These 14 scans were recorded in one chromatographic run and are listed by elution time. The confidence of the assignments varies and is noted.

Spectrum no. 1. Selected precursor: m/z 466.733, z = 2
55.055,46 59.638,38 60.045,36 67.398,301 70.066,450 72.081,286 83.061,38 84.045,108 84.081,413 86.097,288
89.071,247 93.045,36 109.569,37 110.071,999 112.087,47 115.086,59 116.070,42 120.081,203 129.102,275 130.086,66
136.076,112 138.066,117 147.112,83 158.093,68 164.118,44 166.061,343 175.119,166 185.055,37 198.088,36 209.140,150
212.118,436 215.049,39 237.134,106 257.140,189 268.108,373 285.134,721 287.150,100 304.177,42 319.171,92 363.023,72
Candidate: none found

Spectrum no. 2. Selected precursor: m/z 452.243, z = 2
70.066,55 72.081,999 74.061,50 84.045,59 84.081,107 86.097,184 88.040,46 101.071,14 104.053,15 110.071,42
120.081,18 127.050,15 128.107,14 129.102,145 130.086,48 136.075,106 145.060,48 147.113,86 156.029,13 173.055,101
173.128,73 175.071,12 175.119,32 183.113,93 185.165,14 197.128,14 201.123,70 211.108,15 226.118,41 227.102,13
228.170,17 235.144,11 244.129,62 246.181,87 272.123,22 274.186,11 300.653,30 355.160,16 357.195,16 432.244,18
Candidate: DGVTVADVK
Estimated confidence: moderate
Marked peaks:
70.066,55[?] 72.081,999[imm(V)] 74.061,50[imm(T)] 84.045,59[?] 84.081,107[imm(K-17)] 86.097,184[?] 88.040,46[a_1] 101.071,14[?] 104.053,15[?] 110.071,42[?]
120.081,18[?] 127.050,15[?] 128.107,14[?] 129.102,145[y_1-18] 130.086,48[y_1-17] 136.075,106[?] 145.060,48[a_2] 147.113,86[y_1] 156.029,13[?] 173.055,101[b_2]
173.128,73[internal-VT-28] 175.071,12[?] 175.119,32[?] 183.113,93[internal-VT-18] 185.165,14[?] 197.128,14[?] 201.123,70[internal-VT] 211.108,15[?] 226.118,41[?] 227.102,13[?]
228.170,17[y_2-18] 235.144,11[?] 244.129,62[a_3] 246.181,87[y_2] 272.123,22[b_3] 274.186,11[?] 300.653,30[?] 355.160,16[b_4-18] 357.195,16[?] 432.244,18[y_4]

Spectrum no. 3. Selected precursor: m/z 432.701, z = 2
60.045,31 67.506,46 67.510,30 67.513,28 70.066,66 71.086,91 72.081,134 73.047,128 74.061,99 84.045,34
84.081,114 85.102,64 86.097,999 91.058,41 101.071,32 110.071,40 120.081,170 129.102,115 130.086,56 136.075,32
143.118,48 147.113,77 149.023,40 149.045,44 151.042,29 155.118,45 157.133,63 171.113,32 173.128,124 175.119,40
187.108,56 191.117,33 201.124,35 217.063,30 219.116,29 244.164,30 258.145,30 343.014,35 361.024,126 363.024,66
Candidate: no peptide assigned

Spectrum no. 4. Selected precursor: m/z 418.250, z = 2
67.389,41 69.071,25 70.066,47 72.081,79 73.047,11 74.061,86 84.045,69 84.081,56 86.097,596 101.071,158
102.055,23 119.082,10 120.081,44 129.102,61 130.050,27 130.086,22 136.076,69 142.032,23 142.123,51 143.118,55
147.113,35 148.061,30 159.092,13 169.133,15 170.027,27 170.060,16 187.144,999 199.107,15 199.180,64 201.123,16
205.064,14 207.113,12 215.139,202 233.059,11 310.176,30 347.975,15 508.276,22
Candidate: TIIPTYK
Estimated confidence: low
Marked peaks:
67.389,41[?] 69.071,25[?] 70.066,47[imm(P)] 72.081,79[?] 73.047,11[?] 74.061,86[a_1] 84.045,69[?] 84.081,56[imm(K-17)] 86.097,596[imm(L/I)] 101.071,158[?]
102.055,23[?] 119.082,10[?] 120.081,44[?] 129.102,61[y_1-18] 130.050,27[?] 130.086,22[y_1-17] 136.076,69[imm(Y)] 142.032,23[?] 142.123,51[?] 143.118,55[?]
147.113,35[y_1] 148.061,30[?] 159.092,13[?] 169.133,15[?] 170.027,27[?] 170.060,16[?] 187.144,999[a_2] 199.107,15[internal-PT] 199.180,64[?] 201.123,16[?]
205.064,14[?] 207.113,12[?] 215.139,202[b_2] 233.059,11[?] 310.176,30[y_2] 347.975,15[?] 508.276,22[y_4]

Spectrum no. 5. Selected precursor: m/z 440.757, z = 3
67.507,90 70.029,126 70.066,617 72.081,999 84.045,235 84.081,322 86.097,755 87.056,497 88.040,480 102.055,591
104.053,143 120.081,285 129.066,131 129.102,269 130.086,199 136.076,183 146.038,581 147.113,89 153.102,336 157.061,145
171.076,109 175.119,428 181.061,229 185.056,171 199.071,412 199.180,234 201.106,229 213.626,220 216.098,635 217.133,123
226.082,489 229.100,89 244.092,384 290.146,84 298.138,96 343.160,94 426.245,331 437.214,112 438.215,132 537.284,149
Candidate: no reliable match

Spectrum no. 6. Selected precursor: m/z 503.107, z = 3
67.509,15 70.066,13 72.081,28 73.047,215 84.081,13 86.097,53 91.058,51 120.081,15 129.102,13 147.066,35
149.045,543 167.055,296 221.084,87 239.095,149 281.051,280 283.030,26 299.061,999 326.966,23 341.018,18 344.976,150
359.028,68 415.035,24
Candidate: unassigned

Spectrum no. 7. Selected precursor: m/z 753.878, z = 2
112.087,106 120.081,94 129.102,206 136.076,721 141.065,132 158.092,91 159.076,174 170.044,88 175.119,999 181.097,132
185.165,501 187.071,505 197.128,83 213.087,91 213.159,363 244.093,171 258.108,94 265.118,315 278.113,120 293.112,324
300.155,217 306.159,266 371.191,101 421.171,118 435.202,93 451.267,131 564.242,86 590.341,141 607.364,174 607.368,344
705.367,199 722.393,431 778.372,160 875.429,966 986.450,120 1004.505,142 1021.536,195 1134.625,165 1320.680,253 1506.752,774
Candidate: GEGELALDDYIRR
Estimated confidence: high
Share of listed intensity explained: 55%
Backbone bonds with an ion: 7 of 12
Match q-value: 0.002
Order taken from the database: G1-E2, A6-D8, Y10-R12
Marked peaks:
112.087,106[imm(R-17)] 120.081,94[?] 129.102,206[?] 136.076,721[imm(Y)] 141.065,132[?] 158.092,91[y_1-17] 159.076,174[a_2] 170.044,88[?] 175.119,999[y_1] 181.097,132[?]
185.165,501[?] 187.071,505[b_2] 197.128,83[?] 213.087,91[?] 213.159,363[?] 244.093,171[b_3] 258.108,94[?] 265.118,315[?] 278.113,120[?] 293.112,324[?]
300.155,217[internal-GEL] 306.159,266[?] 371.191,101[internal-GELA] 421.171,118[?] 435.202,93[?] 451.267,131[?] 564.242,86[?] 590.341,141[y_4-17] 607.364,174[?] 607.368,344[y_4]
705.367,199[y_5-17] 722.393,431[y_5] 778.372,160[?] 875.429,966[?] 986.450,120[?] 1004.505,142[y_8-17] 1021.536,195[y_8] 1134.625,165[y_9] 1320.680,253[y_11] 1506.752,774[prec]

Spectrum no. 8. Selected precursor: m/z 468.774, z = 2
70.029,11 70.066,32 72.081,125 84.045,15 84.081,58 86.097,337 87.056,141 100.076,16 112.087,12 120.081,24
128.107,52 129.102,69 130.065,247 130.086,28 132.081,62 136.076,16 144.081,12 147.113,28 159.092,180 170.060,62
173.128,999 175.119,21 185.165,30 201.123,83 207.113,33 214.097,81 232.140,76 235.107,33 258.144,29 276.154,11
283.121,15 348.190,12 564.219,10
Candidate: no peptide assigned

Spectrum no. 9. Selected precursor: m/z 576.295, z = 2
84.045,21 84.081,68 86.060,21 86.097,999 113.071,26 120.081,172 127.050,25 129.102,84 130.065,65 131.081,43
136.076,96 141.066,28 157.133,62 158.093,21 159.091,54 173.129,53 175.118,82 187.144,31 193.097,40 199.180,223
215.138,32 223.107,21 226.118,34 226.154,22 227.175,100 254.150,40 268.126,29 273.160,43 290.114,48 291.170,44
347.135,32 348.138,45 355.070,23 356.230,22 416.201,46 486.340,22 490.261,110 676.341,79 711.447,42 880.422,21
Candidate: GTLGFWSVER
Estimated confidence: moderate
Marked peaks:
84.045,21[imm(E-18)] 84.081,68[?] 86.060,21[?] 86.097,999[imm(L/I)] 113.071,26[?] 120.081,172[imm(F)] 127.050,25[?] 129.102,84[?] 130.065,65[?] 131.081,43[a_2]
136.076,96[?] 141.066,28[b_2-18] 157.133,62[?] 158.093,21[y_1-17] 159.091,54[imm(W)] 173.129,53[?] 175.118,82[y_1] 187.144,31[internal-TL-28] 193.097,40[?] 199.180,223[?]
215.138,32[internal-TL] 223.107,21[?] 226.118,34[?] 226.154,22[?] 227.175,100[?] 254.150,40[b_3-18] 268.126,29[?] 273.160,43[?] 290.114,48[?] 291.170,44[?]
347.135,32[?] 348.138,45[?] 355.070,23[?] 356.230,22[?] 416.201,46[?] 486.340,22[?] 490.261,110[y_4] 676.341,79[y_5] 711.447,42[?] 880.422,21[y_7]

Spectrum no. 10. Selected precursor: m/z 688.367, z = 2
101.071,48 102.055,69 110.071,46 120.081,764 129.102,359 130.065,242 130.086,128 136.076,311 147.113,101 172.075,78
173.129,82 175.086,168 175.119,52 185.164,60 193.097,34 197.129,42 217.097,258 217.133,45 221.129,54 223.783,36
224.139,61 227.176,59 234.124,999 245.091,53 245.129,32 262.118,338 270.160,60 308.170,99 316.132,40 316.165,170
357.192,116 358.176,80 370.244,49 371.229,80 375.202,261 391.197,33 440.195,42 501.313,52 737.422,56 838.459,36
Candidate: NFIYTSYVQLK
Estimated confidence: high
Share of listed intensity explained: 67%
Backbone bonds with an ion: 5 of 10
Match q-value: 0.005
Order taken from the database: N1-F2, S6-L10
Marked peaks:
101.071,48[imm(Q)] 102.055,69[?] 110.071,46[?] 120.081,764[imm(F)] 129.102,359[y_1-18] 130.065,242[?] 130.086,128[y_1-17] 136.076,311[imm(Y)] 147.113,101[y_1] 172.075,78[?]
173.129,82[?] 175.086,168[?] 175.119,52[?] 185.164,60[?] 193.097,34[?] 197.129,42[?] 217.097,258[?] 217.133,45[?] 221.129,54[?] 223.783,36[?]
224.139,61[?] 227.176,59[?] 234.124,999[a_2] 245.091,53[b_2-17] 245.129,32[?] 262.118,338[b_2] 270.160,60[?] 308.170,99[?] 316.132,40[?] 316.165,170[?]
357.192,116[b_3-18] 358.176,80[b_3-17] 370.244,49[y_3-18] 371.229,80[y_3-17] 375.202,261[b_3] 391.197,33[internal-YVQ] 440.195,42[?] 501.313,52[?] 737.422,56[y_6] 838.459,36[y_7]

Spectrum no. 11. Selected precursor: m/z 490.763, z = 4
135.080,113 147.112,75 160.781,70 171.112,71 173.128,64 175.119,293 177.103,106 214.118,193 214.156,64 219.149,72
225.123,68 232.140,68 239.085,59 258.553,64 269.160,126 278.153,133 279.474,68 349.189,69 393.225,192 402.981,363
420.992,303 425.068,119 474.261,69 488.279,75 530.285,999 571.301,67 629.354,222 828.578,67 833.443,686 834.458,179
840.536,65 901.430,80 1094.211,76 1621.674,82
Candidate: IKTENADELLGFVHAFR
Estimated confidence: high
Share of listed intensity explained: 47%
Backbone bonds with an ion: 6 of 16
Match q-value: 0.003
Order taken from the database: I1-E8, G11-F12, A15-F16
Marked peaks:
135.080,113[?] 147.112,75[?] 160.781,70[?] 171.112,71[internal-LG] 173.128,64[?] 175.119,293[y_1] 177.103,106[?] 214.118,193[?] 214.156,64[?] 219.149,72[?]
225.123,68[?] 232.140,68[?] 239.085,59[?] 258.553,64[?] 269.160,126[?] 278.153,133[?] 279.474,68[?] 349.189,69[?] 393.225,192[y_3] 402.981,363[?]
420.992,303[?] 425.068,119[?] 474.261,69[?] 488.279,75[?] 530.285,999[y_4] 571.301,67[?] 629.354,222[y_5] 828.578,67[?] 833.443,686[y_7] 834.458,179[?]
840.536,65[?] 901.430,80[b_8] 1094.211,76[?] 1621.674,82[?]

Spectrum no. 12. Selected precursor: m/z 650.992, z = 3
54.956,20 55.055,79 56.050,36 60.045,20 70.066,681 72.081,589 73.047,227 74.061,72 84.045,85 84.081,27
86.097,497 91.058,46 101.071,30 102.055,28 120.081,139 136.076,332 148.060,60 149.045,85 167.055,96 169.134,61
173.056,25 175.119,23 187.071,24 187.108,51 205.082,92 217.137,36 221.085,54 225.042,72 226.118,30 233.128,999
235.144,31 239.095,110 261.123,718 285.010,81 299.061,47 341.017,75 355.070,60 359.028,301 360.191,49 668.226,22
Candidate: no reliable match

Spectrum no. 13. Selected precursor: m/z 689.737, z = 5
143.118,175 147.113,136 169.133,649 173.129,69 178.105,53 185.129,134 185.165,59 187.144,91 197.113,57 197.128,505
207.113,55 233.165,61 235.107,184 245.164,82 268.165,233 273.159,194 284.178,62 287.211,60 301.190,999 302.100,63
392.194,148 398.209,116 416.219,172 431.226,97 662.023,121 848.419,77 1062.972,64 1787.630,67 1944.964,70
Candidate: unassigned

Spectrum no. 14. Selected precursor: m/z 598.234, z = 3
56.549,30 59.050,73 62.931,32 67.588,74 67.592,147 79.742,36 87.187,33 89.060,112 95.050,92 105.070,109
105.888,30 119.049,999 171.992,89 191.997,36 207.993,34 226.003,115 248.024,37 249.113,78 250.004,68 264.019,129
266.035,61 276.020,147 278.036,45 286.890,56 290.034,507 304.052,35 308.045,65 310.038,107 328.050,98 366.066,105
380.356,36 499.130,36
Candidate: no peptide assigned

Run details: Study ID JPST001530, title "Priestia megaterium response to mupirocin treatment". Organism: Priestia megaterium NBRC 15308 = ATCC 14581. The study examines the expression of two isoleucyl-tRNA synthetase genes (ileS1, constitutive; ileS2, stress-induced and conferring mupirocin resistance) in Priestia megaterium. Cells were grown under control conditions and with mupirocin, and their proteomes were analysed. Sample conditions: strain: NBRC 15308 (ATCC 14581). The digest was prepared with trypsin. Instrument = Q Exactive.